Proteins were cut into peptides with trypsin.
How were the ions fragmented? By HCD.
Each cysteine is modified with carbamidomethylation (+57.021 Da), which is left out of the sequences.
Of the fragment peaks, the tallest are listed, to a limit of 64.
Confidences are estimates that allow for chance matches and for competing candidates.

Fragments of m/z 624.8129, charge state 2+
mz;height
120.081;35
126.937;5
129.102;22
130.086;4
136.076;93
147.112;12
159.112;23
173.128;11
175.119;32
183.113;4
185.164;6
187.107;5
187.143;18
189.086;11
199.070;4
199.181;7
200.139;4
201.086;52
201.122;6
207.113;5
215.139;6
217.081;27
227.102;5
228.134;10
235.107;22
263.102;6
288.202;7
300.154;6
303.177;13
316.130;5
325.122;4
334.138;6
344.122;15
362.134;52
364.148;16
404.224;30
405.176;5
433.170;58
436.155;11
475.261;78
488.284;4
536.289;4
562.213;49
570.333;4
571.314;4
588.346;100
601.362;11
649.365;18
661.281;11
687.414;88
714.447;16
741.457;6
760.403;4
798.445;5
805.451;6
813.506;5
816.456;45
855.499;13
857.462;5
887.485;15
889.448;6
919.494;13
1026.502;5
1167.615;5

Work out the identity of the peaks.
imm. Y = 136.076, y1 = 175.119, b2 = 199.070, int. AE = 201.086, int. YA-CO = 207.113, int. YA = 235.107, int. AEV = 300.154, y2 = 303.177, a3 = 334.138, b3-H2O = 344.122, b3 = 362.134, int. YAE = 364.148, y3 = 404.224, a4 = 405.176, b4 = 433.170, y4 = 475.261, b5 = 562.213, y5-H2O = 570.333, y5-NH3 = 571.314, y5 = 588.346, b6 = 661.281, y6 = 687.414, y7-H2O = 798.445, y7 = 816.456, y8 = 887.485

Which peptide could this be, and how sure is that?
[Gln->pyro-Glu]-QSYAEVLATQR
Probability: 99%
Next best: none in contention